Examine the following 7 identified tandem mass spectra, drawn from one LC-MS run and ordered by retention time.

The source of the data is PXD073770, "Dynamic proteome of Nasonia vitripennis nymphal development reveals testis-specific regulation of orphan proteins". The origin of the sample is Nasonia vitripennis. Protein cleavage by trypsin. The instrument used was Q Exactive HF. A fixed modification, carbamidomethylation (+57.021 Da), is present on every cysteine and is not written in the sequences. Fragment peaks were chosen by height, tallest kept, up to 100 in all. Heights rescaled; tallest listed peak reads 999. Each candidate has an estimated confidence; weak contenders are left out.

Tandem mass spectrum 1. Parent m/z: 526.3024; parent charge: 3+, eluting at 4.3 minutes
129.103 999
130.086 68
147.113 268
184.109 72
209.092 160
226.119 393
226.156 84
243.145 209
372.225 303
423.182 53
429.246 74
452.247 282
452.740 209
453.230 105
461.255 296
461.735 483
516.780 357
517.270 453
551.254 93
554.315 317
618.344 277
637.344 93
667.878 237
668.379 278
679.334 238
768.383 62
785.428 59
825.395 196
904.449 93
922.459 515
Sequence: NKVGAPPKNNKPANK (confidence 0.90)
Stretches of unproven order: N1-K2, G4-A5, P6-K8, N9-K11, P12-N14
Ion assignments: y1 +K at 147.113 | y4 +PAN at 429.246 | y7 +NNK at 785.428 | y10²⁺ +PPK at 554.315 | y12²⁺ +GA at 618.344 | y13²⁺ +V at 667.878 | b2 +NK at 243.145 | y1-H2O at 129.103 | y1-NH3 at 130.086 | b2-NH3 at 226.119 | y13²⁺ isotope at 668.379
Likely interfering peptide: KPGMHQPQK, 2+, precursor 525.78. Ions: b2 at 226.156 | y3 at 372.225 | y5 at 637.344 | b6 at 679.334 | y6 at 768.383 | b8 at 904.449 | y8 at 922.459

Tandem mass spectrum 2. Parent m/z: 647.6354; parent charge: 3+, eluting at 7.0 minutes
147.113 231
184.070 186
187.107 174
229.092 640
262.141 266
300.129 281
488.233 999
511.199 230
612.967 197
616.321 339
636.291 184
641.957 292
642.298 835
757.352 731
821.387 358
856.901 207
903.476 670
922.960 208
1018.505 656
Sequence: NNAKDENHDSSIKPEDK (confidence 0.99)
Stretches of unproven order: K4-H8, S10-I12, P14-E15
Ion assignments: y1 +K at 147.113 | y2 +D at 262.141 | y4 +PE at 488.233 | y5 +K at 616.321 | y8 +SSI at 903.476 | y9 +D at 1018.505 | y14²⁺ at 821.387 | y15²⁺ +A at 856.901 | b2 +NN at 229.092 | b3 +A at 300.129 | b9-NH3²⁺ at 511.199 | precursor-NH3³⁺ at 641.957

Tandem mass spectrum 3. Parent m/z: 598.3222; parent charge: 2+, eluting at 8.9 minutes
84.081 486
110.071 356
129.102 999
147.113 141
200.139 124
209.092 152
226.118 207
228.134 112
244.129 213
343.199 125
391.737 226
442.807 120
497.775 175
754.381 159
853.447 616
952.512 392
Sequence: DKVVENVQHK (confidence 0.90)
Stretches of unproven order: D1-K2, E5-H9
Ion assignments: y1 +K at 147.113 | y6 at 754.381 | y7 +V at 853.447 | y8 +V at 952.512 | b2 +DK at 244.129 | b3 +V at 343.199 | y1-H2O at 129.102 | b2-H2O at 226.118 | VQ-CO internal at 200.139 | VQ internal at 228.134 | imm(K-NH3) at 84.081 | imm(H) at 110.071

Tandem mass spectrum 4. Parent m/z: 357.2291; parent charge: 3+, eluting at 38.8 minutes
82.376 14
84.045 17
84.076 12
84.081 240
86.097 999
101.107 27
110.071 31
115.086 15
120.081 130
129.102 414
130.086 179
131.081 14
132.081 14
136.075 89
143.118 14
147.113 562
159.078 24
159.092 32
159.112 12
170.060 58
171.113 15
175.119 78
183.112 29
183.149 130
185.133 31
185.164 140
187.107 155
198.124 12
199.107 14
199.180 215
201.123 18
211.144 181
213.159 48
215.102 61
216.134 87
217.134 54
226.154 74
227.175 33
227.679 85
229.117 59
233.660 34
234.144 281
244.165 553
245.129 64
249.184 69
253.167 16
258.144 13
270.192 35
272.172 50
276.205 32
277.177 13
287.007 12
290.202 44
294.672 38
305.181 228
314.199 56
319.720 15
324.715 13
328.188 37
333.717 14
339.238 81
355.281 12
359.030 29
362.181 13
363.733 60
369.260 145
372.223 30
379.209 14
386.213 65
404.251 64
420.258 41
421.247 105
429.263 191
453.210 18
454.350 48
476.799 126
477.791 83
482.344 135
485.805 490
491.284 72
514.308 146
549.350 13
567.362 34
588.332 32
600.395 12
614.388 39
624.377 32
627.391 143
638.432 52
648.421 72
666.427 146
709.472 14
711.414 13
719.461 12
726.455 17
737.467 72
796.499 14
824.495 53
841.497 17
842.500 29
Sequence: VLRLPSVASK (confidence 0.99)
Stretches of unproven order: none
Ion assignments: y1 +K at 147.113 | y2 +S at 234.144 | y3 +A at 305.181 | y4 +V at 404.251 | y5 +S at 491.284 | y6 +P at 588.332 | y6²⁺ at 294.672 | y8²⁺ +RL at 429.263 | y9²⁺ +L at 485.805 | b2 +VL at 213.159 | b3 +R at 369.260 | b3²⁺ at 185.133 | b4 +L at 482.344 | b5²⁺ +P at 290.202 | b6 +S at 666.427 | b6²⁺ at 333.717 | y1-H2O at 129.102 | y1-NH3 at 130.086 | y2-H2O at 216.134 | y8-H2O²⁺ at 420.258 | y9-H2O²⁺ at 476.799 | b6-H2O at 648.421 | b6-H2O²⁺ at 324.715 | a2 at 185.164 | a4 at 454.350 | a6 at 638.432 | AS-CO internal at 131.081 | VA-CO internal at 143.118 | AS internal at 159.078 | SV-CO internal at 159.112 | VA internal at 171.113 | LP-CO internal at 183.149 | SV internal at 187.107 | LP internal at 211.144 | SVA internal at 258.144 | LR internal at 270.192 | imm(K-NH3) at 84.081 | imm(L/I) at 86.097 | imm(K) at 101.107

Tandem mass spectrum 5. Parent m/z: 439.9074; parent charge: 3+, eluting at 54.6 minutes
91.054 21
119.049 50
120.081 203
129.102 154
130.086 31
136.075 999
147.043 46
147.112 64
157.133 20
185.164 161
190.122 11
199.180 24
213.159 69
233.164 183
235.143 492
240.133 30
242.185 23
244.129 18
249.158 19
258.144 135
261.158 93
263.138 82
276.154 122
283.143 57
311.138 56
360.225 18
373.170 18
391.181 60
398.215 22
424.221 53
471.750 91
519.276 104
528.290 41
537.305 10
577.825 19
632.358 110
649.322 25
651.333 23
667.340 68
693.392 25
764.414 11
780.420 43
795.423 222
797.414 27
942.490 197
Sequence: YVIFYIKDEK (confidence 0.99)
Stretches of unproven order: none
Ion assignments: y1 +K at 147.112 | y2 +E at 276.154 | y3 +D at 391.181 | y4 +K at 519.276 | y5 +I at 632.358 | y6 +Y at 795.423 | y6²⁺ at 398.215 | y7 +F at 942.490 | y7²⁺ at 471.750 | y8²⁺ +I at 528.290 | y9²⁺ +V at 577.825 | b2 +YV at 263.138 | y1-H2O at 129.102 | y1-NH3 at 130.086 | y2-H2O at 258.144 | y3-H2O at 373.170 | a2 at 235.143 | VI-CO internal at 185.164 | VI internal at 213.159 | IF-CO internal at 233.164 | IK internal at 242.185 | KD internal at 244.129 | IF internal at 261.158 | FY-CO internal at 283.143 | FY internal at 311.138 | VIF internal at 360.225 | IFY internal at 424.221 | IFYI internal at 537.305 | imm(F) at 120.081 | imm(Y) at 136.075

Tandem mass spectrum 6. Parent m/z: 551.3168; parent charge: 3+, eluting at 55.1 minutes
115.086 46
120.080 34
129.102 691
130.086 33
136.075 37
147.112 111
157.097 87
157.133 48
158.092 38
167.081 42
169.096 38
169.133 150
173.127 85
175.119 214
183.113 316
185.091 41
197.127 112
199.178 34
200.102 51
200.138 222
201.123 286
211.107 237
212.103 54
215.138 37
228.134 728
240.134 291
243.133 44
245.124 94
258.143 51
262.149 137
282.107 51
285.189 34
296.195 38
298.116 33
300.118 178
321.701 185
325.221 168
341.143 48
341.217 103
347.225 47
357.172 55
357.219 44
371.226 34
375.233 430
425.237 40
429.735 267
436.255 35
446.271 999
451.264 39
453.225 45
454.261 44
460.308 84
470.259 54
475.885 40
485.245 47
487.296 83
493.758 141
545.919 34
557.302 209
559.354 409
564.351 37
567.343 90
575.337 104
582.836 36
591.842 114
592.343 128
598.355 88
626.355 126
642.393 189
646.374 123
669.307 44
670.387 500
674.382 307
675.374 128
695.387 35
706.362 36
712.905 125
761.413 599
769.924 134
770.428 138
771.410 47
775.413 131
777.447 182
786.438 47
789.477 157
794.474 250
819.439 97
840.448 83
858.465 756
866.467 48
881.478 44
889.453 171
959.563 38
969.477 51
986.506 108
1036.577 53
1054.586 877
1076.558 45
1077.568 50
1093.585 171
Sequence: LNLEKPVPSDIAISR (confidence 0.99)
Stretches of unproven order: P6-V7
Ion assignments: y1 +R at 175.119 | y2 +S at 262.149 | y3 +I at 375.233 | y4 +A at 446.271 | y5 +I at 559.354 | y6 +D at 674.382 | y7 +S at 761.413 | y8 +P at 858.465 | y8²⁺ at 429.735 | y10 +PV at 1054.586 | y11²⁺ +K at 591.842 | y13²⁺ +LE at 712.905 | y14²⁺ +N at 769.924 | b2 +LN at 228.134 | b3 +L at 341.217 | b4 +E at 470.259 | b5 +K at 598.355 | b7 +PV at 794.474 | b10 +PSD at 1093.585 | y1-NH3 at 158.092 | y2-NH3 at 245.124 | y8-H2O at 840.448 | y10-H2O at 1036.577 | y11-H2O²⁺ at 582.836 | b2-NH3 at 211.107 | b7-NH3 at 777.447 | b10-NH3 at 1076.558 | a2 at 200.138 | PS-CO internal at 157.097 | PS-H2O internal at 167.081 | PV-CO internal at 169.133 | IS-CO internal at 173.127 | IS-H2O internal at 183.113 | PS internal at 185.091 | PV internal at 197.127 | IS internal at 201.123 | LE-CO internal at 215.138 | EK-H2O internal at 240.134 | LE internal at 243.133 | EK internal at 258.143 | PSD-H2O internal at 282.107 | PSD internal at 300.118 | KPV internal at 325.221 | LEK internal at 371.226 | y11²⁺ isotope at 592.343 | y14²⁺ isotope at 770.428 | b10-NH3 isotope at 1077.568

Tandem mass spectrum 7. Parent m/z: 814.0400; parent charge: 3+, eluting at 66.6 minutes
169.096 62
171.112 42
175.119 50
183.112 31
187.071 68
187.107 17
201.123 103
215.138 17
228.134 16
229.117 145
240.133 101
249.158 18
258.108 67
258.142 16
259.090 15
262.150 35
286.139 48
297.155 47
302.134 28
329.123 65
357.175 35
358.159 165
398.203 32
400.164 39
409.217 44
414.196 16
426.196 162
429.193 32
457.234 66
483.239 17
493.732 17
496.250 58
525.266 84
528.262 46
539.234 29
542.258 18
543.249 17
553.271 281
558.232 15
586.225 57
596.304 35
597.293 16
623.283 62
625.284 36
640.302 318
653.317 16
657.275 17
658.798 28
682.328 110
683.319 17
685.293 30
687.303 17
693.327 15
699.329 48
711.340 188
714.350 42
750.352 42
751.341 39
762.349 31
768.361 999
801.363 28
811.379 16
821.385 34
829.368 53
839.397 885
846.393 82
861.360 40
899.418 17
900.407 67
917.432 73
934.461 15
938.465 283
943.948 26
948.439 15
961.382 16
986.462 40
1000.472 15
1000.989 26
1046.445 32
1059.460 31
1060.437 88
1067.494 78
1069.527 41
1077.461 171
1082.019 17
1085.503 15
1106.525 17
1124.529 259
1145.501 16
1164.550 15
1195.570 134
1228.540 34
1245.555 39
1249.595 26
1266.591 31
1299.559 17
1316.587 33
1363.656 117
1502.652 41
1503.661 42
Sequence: VEEVANGFACPAAGEVAGASGSFSR (confidence 0.90)
Stretches of unproven order: V1-E2, V4-A5, N6-G7, G14-E15
Ion assignments: y1 +R at 175.119 | y2 +S at 262.150 | y3 +F at 409.217 | y4 +S at 496.250 | y5 +G at 553.271 | y6 +S at 640.302 | y7 +A at 711.340 | y8 +G at 768.361 | y9 +A at 839.397 | y10 +V at 938.465 | y12 +GE at 1124.529 | y13 +A at 1195.570 | y14 +A at 1266.591 | y15 +P at 1363.656 | y15²⁺ at 682.328 | y16²⁺ +C at 762.349 | b2 +VE at 229.117 | b3 +E at 358.159 | b5 +VA at 528.262 | b7 +NG at 699.329 | b8 +F at 846.393 | b9 +A at 917.432 | b10 +C at 1077.461 | b12 +PA at 1245.555 | b13 +A at 1316.587 | b15 +GE at 1502.652 | y6-NH3 at 623.283 | y7-H2O at 693.327 | y8-H2O at 750.352 | y8-NH3 at 751.341 | y9-H2O at 821.385 | b6-NH3 at 625.284 | b8-NH3 at 829.368 | b9-H2O at 899.418 | b9-NH3 at 900.407 | b10-H2O at 1059.460 | b10-NH3 at 1060.437 | b13-NH3 at 1299.559 | a2 at 201.123 | PA internal at 169.096 | VA internal at 171.112 | GE internal at 187.071 | VAG internal at 228.134 | PAA internal at 240.133 | AGE internal at 258.108 | EE internal at 259.090 | GEV internal at 286.139 | PAAG internal at 297.155 | AGEV internal at 357.175 | ACPA internal at 400.164 | EVAN internal at 414.196 | PAAGE internal at 426.196 | EEVA internal at 429.193 | PAAGEV internal at 525.266 | b15 isotope at 1503.661